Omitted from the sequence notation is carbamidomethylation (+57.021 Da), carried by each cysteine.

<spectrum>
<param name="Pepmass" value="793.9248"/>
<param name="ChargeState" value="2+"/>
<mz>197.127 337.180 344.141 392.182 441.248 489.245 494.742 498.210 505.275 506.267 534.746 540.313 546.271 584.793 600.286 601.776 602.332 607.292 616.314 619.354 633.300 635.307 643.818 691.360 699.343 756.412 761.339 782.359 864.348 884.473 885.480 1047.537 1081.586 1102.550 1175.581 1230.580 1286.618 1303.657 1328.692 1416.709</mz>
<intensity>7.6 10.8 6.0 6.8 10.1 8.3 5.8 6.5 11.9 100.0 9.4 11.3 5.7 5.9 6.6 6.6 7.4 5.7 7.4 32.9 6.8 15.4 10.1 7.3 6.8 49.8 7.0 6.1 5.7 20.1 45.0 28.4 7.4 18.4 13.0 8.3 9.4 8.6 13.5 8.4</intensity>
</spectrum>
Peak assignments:
506.267 y4
756.412 y6
619.354 y5
1047.537 y8
884.473 y7
1175.581 y9
540.313 b5
643.818 y10-NH3++
1286.618 y10-NH3
1303.657 y10
489.245 y4-NH3
602.332 y5-NH3
1081.586 b9
Call: AVLQQYQHLPSFR
Reliability: 0.99
Modified residues: none
Monoisotopic mass: 1585.8365 Da
Precursor error: -0.9 ppm
Intensity explained: 54%
Backbone bonds with an ion: 7 of 12
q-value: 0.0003
Protein: Vacuolar protein sorting-associated protein 51 homolog (Vps51, Q3UVL4)
Position in protein: 208-220
Order not shown by the fragments: A1-L3, P10-R13

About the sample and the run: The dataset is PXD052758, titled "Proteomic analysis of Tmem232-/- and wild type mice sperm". The sample was sourced from Mus musculus. Experimental condition: material: sperm from caudal epididymis; time: 8 weeks old; multiplexed genotypes: Tmem232 knockout and wild type. Peptides were generated by digestion with trypsin. Spectra from timsTOF Pro. Where isotope peaks gave a fragment's charge, it was converted to its singly charged m/z.